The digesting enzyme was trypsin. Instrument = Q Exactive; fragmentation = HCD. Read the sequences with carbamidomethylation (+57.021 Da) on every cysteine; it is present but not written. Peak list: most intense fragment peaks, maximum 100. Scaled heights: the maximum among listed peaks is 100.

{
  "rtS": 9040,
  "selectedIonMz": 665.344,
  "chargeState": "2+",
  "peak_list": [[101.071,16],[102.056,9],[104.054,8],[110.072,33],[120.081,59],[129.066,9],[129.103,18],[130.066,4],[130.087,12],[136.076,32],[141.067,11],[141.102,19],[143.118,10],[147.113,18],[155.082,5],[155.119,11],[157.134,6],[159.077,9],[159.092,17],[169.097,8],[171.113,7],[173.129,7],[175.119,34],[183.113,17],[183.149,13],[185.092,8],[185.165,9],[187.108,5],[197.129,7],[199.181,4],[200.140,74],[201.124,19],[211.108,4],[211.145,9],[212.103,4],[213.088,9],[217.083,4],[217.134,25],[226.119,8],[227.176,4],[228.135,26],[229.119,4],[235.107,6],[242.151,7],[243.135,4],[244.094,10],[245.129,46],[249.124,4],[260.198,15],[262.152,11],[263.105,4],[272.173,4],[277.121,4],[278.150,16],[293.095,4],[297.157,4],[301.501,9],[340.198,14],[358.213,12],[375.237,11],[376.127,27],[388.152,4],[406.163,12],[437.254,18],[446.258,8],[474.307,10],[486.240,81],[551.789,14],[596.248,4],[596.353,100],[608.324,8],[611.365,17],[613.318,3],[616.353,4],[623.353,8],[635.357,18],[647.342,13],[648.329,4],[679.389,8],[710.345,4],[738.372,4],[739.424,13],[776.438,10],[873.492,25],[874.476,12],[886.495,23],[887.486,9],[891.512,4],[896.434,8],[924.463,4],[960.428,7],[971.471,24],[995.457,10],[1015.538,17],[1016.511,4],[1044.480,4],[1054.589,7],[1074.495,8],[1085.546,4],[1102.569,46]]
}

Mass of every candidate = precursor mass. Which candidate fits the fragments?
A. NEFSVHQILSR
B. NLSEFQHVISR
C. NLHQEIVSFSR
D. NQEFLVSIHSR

Answer: B (NLSEFQHVISR).

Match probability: 90%
Peak labels: 101.071 is Q immonium, 102.056 is E immonium, 110.072 is H immonium, 120.081 is F immonium, 175.119 is y_1, 200.140 is a_2, 211.108 is b_2-17, 228.135 is b_2, 245.129 is y_2-17, 262.152 is y_2, 297.157 is b_3-18, 358.213 is y_3-17, 375.237 is y_3, 437.254 is int(HVIS), 474.307 is y_4, 551.789 is y_9^2+, 608.324 is y_10^2+, 611.365 is y_5, 739.424 is y_6, 886.495 is y_7, 1015.538 is y_8, 1085.546 is y_9-17, 1102.569 is y_9